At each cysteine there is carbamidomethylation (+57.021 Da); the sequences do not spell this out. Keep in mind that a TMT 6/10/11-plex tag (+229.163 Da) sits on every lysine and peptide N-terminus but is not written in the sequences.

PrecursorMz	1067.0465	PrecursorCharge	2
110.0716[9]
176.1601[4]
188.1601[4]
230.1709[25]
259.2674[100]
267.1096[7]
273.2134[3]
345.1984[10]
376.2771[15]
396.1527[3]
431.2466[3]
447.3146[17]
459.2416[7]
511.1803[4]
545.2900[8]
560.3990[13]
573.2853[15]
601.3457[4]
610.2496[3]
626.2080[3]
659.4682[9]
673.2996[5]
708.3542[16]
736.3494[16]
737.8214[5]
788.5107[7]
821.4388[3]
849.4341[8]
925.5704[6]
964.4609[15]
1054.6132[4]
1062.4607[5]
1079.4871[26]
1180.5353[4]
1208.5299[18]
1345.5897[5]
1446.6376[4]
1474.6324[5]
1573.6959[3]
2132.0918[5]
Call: DNNYLDDEHEVIAK (99%)
Calculated mass: 2132.0792 Da
Mass error: -0.3 ppm
Share of listed intensity explained: 70%
Backbone bonds with an ion: 13 of 13
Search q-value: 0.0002
Protein match: Spore coat protein E (cotE, P14016)
Location: 93-106
Measured neutral mass: 2132.078 Da
Annotated peaks:
110.0716[9] "imm(H)"
176.1601[4] "none"
188.1601[4] "none"
230.1709[25] "cleaved tag"
259.2674[100] "none"
267.1096[7] "internal EH"
273.2134[3] "none"
345.1984[10] "b1"
376.2771[15] "y1"
396.1527[3] "internal EHE"
431.2466[3] "a2"
447.3146[17] "y2"
459.2416[7] "b2"
511.1803[4] "internal DEHE"
545.2900[8] "a3"
560.3990[13] "y3"
573.2853[15] "b3"
601.3457[4] "none"
610.2496[3] "none"
626.2080[3] "none"
659.4682[9] "y4"
673.2996[5] "b9++"
708.3542[16] "a4"
736.3494[16] "b4"
737.8214[5] "b10++"
788.5107[7] "y5"
821.4388[3] "a5"
849.4341[8] "b5"
925.5704[6] "y6"
964.4609[15] "b6"
1054.6132[4] "y7"
1062.4607[5] "b7-NH3"
1079.4871[26] "b7"
1180.5353[4] "a8"
1208.5299[18] "b8"
1345.5897[5] "b9"
1446.6376[4] "a10"
1474.6324[5] "b10"
1573.6959[3] "b11"
2132.0918[5] "none"

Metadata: The sample material stems from Bacillus subtilis PY79. Sample details: strain: PY79; material: mature spores; extract: high pH reversed-phase peptide fraction; fraction: 1. The digesting enzyme was trypsin. Note that the instrument was Orbitrap Fusion.